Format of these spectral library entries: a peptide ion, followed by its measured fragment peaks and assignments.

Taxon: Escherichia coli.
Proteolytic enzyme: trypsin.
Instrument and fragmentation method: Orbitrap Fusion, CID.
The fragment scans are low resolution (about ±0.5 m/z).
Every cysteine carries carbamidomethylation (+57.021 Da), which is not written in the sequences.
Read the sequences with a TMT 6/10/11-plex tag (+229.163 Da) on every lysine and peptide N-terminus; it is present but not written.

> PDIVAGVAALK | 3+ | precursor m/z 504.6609
230.15 <3>
316.17 <3> [y4++]
346.14 <3>
375.15 <3>
376.23 <89> [y1]
377.28 <11> [y1 M+1]
391.63 <3> [b6++]
427.37 <1>
439.64 <2>
441.35 <45> [b7++]
469.22 <2>
471.18 <2>
472.43 <1>
475.83 <2>
476.87 <81> [b8++]
486.43 <5>
487.46 <1>
489.33 <35> [y2]
490.58 <7>
495.88 <2>
511.51 <1>
512.18 <42> [b9++]
512.77 <15>
542.30 <3> [y3-H2O]
560.38 <19> [y3]
561.56 <3> [y3 M+1]
568.17 <2>
568.77 <100> [b10++]
569.35 <27>
569.98 <7>
570.76 <3>
631.38 <6> [y4]
677.81 <4>
725.38 <1> [b5]
782.45 <8> [b6]
783.66 <2>
881.54 <5> [b7]
1023.51 <2> [b9]
Confidence in the match: 99%